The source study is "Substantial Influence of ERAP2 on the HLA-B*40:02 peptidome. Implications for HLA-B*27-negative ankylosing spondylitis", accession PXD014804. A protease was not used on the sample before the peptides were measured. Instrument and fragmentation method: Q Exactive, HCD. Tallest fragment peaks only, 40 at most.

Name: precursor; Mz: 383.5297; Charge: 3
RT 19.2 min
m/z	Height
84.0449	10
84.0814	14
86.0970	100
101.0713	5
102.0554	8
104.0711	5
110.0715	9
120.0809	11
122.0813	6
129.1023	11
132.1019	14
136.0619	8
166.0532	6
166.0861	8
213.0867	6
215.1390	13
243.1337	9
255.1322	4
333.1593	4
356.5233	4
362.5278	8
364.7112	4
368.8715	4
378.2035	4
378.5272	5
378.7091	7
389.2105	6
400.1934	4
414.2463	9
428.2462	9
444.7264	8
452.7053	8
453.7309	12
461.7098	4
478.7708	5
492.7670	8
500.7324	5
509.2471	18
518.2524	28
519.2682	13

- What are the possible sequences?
  LEESHRHQL - probable, 90%

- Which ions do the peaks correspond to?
  imm E-H2O = 84.0449, imm L/I = 86.0970, imm Q = 101.0713, imm E = 102.0554, imm H = 110.0715, y1 = 132.1019, a2 = 215.1390, b2 = 243.1337, y6^2+ = 389.2105, y7-H2O^2+ = 444.7264, y7^2+ = 453.7309, b8-NH3^2+ = 500.7324, b8^2+ = 509.2471, y8^2+ = 518.2524

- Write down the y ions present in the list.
  y1, y6, y7 and y8.

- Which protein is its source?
  Pericentrin (PCNT, O95613), residues 597 to 605.